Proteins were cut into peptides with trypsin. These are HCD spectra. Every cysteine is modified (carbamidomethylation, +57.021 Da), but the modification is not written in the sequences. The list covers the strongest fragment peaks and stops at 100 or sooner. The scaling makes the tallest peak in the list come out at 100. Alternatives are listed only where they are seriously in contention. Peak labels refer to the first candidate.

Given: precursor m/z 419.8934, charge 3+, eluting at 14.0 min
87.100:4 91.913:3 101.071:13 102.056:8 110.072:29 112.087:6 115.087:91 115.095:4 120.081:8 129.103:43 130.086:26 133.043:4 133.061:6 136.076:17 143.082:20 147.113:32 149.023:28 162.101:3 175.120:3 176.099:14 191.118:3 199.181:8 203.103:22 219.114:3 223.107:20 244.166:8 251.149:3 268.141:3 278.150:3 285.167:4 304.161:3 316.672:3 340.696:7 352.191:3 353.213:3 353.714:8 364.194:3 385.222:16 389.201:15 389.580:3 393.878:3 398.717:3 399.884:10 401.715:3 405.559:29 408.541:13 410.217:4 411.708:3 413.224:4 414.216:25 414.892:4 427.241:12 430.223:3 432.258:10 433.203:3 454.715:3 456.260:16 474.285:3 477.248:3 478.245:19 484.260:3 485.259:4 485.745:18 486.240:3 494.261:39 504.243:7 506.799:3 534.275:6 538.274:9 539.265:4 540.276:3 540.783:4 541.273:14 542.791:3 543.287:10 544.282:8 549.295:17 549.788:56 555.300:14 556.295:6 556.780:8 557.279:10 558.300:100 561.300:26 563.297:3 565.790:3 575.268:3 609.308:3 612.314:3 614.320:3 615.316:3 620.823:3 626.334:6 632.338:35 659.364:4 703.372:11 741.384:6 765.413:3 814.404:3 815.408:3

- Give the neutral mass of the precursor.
  Applying (m/z − 1.00728) × 3 yields 1256.658 Da.

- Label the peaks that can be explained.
  101.07 = imm Q, 102.06 = imm E, 112.09 = imm R-NH3, 115.09 = a1, 129.10 = y1-H2O, 130.09 = y1-NH3, 143.08 = b1, 147.11 = y1, 278.15 = b4++, 285.17 = int(QR), 316.67 = y5++, 352.19 = y6++, 410.22 = b3-NH3, 413.22 = int(QRQ), 414.22 = precursor-NH3+++, 427.24 = b3, 432.26 = y3, 484.26 = int(QRQA), 485.26 = y8-H2O++, 538.27 = b4-NH3, 543.29 = y4-H2O, 549.30 = y9-H2O++, 549.79 = y9-NH3++, 555.30 = b4, 558.30 = y9++, 561.30 = y4, 609.31 = b5-NH3, 614.32 = y5-H2O, 615.32 = y5-NH3, 626.33 = b5, 632.34 = y5, 703.37 = y6, 814.40 = y7-NH3, 815.41 = y7-NH3 M+1

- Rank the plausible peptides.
  [+43.0058]-VQRQAAEREK 99%

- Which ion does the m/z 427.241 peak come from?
  The ion at m/z 427.241 is b3, corresponding to the first 3 residues (VQR), charge 1+.

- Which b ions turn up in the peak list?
  b1, b3, b4 and b5.

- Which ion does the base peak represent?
  The signal at m/z 558.300 corresponds to y9++, namely the last 9 residues (QRQAAEREK), charge 2+.

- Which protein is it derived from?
  Syntaxin-7 (STX7, O15400), residues 107 to 116.